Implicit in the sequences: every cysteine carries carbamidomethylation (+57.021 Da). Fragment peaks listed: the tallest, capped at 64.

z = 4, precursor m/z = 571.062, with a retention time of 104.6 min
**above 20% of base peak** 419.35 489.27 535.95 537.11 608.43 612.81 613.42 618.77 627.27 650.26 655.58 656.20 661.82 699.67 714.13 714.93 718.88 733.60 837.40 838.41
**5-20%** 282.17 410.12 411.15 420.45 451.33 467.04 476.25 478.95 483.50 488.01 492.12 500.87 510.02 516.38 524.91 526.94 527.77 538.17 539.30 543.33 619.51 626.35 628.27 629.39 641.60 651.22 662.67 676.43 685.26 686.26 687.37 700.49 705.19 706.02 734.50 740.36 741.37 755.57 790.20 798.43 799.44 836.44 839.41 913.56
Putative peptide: QGLEQFINK[Label:13C(6)15N(2)]IAGHPLAQNER[Label:13C(6)15N(4)]
Assignment confidence: 99%
PTMs: a heavy SILAC label on K9 and a heavy SILAC label on R20
Chemical formula: C87[13C]12H159N25[15N]6O30
Monoisotopic mass: 2280.2094 Da
Matched intensity: 49%
Backbone bonds with an ion: 10 of 19
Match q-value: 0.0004
Protein match: Sorting nexin-12 (SNX12, Q9UMY4)
Observed mass: 2280.219 Da
Residues the ladder does not order: Q1-L3, E4-F6, I10-A11, A16-R20
Annotation: 282.17 b3-17, 411.15 b4-17 or y3-17, 419.35 y7^2, 451.33 y12^3, 488.01 y8^2, 489.27 y13^3, 516.38 y9^2, 608.43 y11^2, 618.77 y16^3 or b17^3, 627.27 y5, 628.27 y5 13C, 661.82 y17^3, 676.43 y12^2, 685.26 b6-18, 699.67 y18^3 or b19^3, 733.60 y13^2, 740.36 y6, 741.37 y6 13C, 790.20 y14^2, 798.43 b7-18, 799.44 b7-17, 837.40 y7, 838.41 y7 13C, 913.56 b8-17

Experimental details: The sample under study is from Homo sapiens. Experimental condition: strain: RPE-1; material: cell lysate; extract: GFP nanotrap immunoprecipitation; silac channels: GFP (light), GFP-SNX3 (medium), GFP-SNX12 (heavy). The digestion used trypsin. Fragmentation: CID; instrument: LTQ Orbitrap Velos. Expect fragment mass errors of up to 0.5 m/z.